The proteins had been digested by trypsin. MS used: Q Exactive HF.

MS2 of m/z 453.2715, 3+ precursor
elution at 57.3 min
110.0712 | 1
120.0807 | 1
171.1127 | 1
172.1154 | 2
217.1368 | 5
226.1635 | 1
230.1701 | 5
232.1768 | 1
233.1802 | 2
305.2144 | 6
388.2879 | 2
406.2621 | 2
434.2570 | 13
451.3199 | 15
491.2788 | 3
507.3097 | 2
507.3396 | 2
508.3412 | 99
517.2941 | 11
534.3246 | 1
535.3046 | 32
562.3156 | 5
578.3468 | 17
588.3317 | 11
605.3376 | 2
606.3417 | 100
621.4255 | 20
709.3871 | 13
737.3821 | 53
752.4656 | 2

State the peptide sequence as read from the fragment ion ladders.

For precursor m/z 453.2715 and charge 3+: neutral mass 1356.793 Da.

y ladder, read from the C-terminal end, beginning with water plus a proton (19.018):
y1 451.3199: +432.3021 = K(+304.21)
y2 508.3412: +57.0213 = G
y3 621.4255: +113.0843 = L/I
y4 752.4656: +131.0401 = M
Gap between the last y ion and the whole peptide (MH+): 605.33 = an open gap

The b series is read from the N-terminus and starts from a proton (1.007):
b1 434.2570: +433.2497 = E with the terminal +304.21
b2 535.3046: +101.0476 = T
b3 606.3417: +71.0371 = A
b4 737.3821: +131.0404 = M
Last b ion to whole peptide (MH+, less water): 602.41 = an open gap

We match the spectrum to (tmtpro)-ETAMIGK(tmtpro), calculated mass 1356.793 Da. Telling L from I takes more than these masses.

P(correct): 0.99
Peak assignments:
internal IG	171.1127
y1^2	226.1635
cleaved tag	305.2144
a1	406.2621
b1	434.2570
y1	451.3199
a2	507.3097
y2	508.3412
b2-H2O	517.2941
b2	535.3046
a3	578.3468
b3-H2O	588.3317
b3	606.3417
y3	621.4255
a4	709.3871
b4	737.3821
y4	752.4656